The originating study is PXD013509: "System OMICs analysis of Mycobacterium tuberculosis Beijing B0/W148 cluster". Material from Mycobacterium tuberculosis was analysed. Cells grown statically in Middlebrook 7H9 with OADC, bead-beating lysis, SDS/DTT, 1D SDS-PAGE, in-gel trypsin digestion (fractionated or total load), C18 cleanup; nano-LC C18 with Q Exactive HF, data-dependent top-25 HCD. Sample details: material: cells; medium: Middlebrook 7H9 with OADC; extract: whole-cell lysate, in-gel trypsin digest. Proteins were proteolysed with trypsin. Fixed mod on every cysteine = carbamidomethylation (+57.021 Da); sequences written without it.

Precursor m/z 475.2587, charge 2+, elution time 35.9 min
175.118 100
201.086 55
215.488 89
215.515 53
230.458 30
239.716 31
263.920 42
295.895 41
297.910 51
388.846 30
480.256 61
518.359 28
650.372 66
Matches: {"EAVGIAAYR": 0.99}
Formula: C42H68N12O13 | Calculated mass: 948.5029 Da | Error: -0.0 ppm | Bond coverage: 4 of 8 | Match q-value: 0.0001 | Species: Mycobacterium tuberculosis | Precursor neutral mass: 948.503 Da
Peak annotations: 175.12 [y1] | 480.26 [y4] | 650.37 [y6] | 201.09 [b2]